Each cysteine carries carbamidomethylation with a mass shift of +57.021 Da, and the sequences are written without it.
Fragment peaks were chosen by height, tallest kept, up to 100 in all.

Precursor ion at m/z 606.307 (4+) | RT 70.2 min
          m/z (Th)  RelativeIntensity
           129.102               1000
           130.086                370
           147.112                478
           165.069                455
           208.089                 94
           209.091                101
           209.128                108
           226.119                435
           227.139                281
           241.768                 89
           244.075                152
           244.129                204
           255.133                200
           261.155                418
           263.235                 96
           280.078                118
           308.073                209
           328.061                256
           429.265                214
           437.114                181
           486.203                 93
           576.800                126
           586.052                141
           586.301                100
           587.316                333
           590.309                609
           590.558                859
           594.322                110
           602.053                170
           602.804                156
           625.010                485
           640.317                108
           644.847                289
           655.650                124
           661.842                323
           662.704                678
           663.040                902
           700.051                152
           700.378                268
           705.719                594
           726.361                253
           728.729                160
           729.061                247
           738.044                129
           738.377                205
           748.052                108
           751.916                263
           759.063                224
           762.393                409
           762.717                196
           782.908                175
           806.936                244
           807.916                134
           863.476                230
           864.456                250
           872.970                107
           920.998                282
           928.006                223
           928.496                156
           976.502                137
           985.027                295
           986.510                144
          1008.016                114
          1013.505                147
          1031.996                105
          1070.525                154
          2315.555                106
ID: M[Oxidation]CEIITRDVTNSELREVVNK
Match confidence: 99%
Elemental formula: C99H172N30O36S2 | Share of listed intensity explained: 54% | Cleavages seen: 11 of 19 | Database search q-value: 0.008 | Protein match: Small ribosomal subunit protein eS1 (LOC113498677, A0A7E5W2S7) | Protein positions: 171-190 | Measured neutral mass: 2421.199 Da
Peak identities:
  129.102 y1-18
  663.040 y17(3+)+i
  590.558 precursor-64(4+)+i
  662.704 y17(3+)
  590.309 precursor-64(4+)
  705.719 y18(3+)
  625.010 y16(3+)
  147.112 y1
  261.155 y2
  130.086 y1-17
  587.316 y15(3+)
  644.847 y11(2+)
  759.063 y19(3+)
  928.006 y16-18(2+)
  429.265 y7(2+)
  308.073 b2
  244.129 y2-17
  437.114 b3
  602.053 precursor-17(4+)
  928.496 y16-17(2+)
  1070.525 b9-64
  244.075 b2-64
  280.078 a2
  594.322 y10(2+)
  1031.996 b17(2+)
  486.203 b4-64

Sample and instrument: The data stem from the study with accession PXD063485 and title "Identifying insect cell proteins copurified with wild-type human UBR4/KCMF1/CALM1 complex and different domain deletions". The material is from Trichoplusia ni. Complexes overexpressed in High Five cells, purified by HisTrap and size-exclusion chromatography; in-solution urea denaturation, DTT/IAA, digestion with trypsin, LysC or AspN (semi-specific N-terminal search); Orbitrap Exploris 480. Recorded for this sample: strain: High Five cells; material: purified recombinant human UBR4/KCMF1/CALM1 complex with copurified insect proteins; extract: HisTrap affinity and size-exclusion purification. The protein sample was treated with trypsin for digestion. Recorded with HCD fragmentation (instrument: Orbitrap Exploris 480).